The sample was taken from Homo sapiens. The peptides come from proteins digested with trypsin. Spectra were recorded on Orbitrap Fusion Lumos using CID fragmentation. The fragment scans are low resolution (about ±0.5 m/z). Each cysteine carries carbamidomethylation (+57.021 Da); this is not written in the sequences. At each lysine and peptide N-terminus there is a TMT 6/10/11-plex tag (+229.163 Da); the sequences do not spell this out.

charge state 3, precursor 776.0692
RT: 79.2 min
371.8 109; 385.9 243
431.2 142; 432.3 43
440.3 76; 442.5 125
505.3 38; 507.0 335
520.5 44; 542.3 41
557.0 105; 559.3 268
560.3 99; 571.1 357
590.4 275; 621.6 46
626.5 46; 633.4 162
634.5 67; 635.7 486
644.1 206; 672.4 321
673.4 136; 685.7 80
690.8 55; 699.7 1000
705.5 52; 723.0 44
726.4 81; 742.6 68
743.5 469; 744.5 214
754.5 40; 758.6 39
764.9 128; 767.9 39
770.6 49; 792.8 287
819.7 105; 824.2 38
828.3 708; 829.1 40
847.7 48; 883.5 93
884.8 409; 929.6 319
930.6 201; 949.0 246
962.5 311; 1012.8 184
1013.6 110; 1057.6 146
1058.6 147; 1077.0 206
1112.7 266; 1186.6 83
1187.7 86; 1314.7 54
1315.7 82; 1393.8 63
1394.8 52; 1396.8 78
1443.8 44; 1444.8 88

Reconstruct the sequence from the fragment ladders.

The neutral mass calculated from the precursor m/z 776.0692 and charge 3+ is 2325.186 Da.

y ions: C-terminus first, starting mass water plus a proton (19.018):
y? 431.2: +412.2 = a stretch of undetermined residues
y? 559.3: +128.1 = Q
y? 672.4: +113.1 = L/I
y? 743.5: +71.1 = A
y? 929.6: +186.1 = W
y? 1057.6: +128.0 = Q
y? 1186.6: +129.0 = E
y? 1314.7: +128.1 = Q
y? 1443.8: +129.1 = E
Remainder from the last y ion to MH+: 882.4 = a stretch of undetermined residues

Reading from the N-terminal end, the b series starts at a proton (1.007):
b2 505.3: +504.3 = a gap that could be C(+57.02) + D, or F + Q, or M(+15.99) + Q, after taking off the terminal +229.16
b3 633.4: +128.1 = Q
b4 770.6: +137.2 = H
b5 883.5: +112.9 = L/I

Partial sequence: [504.3 Da]QHLEQEQWALQ[412.2 Da]. Read L as L or I.

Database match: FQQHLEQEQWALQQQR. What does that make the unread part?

504.3 Da is [+229.1629]-FQ, whose residues add up to 504.290.
412.2 Da is QQR, whose residues add up to 412.218.
Total: 2325.182 Da calculated, 2325.186 Da from the precursor.

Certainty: near certain
Ion assignments:
y3 431.2
y4 559.3
y5 672.4
y6 743.5
y7 929.6
y8 1057.6
y9 1186.6
y10 1314.7
y11 1443.8
y13^2 847.7
b2 505.3
b3 633.4
b4 770.6
b4^2 385.9
b5 883.5
b5^2 442.5
b6^2 507.0
b7^2 571.1
b8^2 635.7
b9^2 699.7
b10^2 792.8
b11^2 828.3
b12^2 884.8
b14^2 1012.8
b15^2 1077.0
y4-NH3 542.3
y6-NH3 726.4
b8-H2O^2 626.5
y3+i 432.3
y4+i 560.3
b3+i 634.5
y5+i 673.4
y6+i 744.5
y7+i 930.6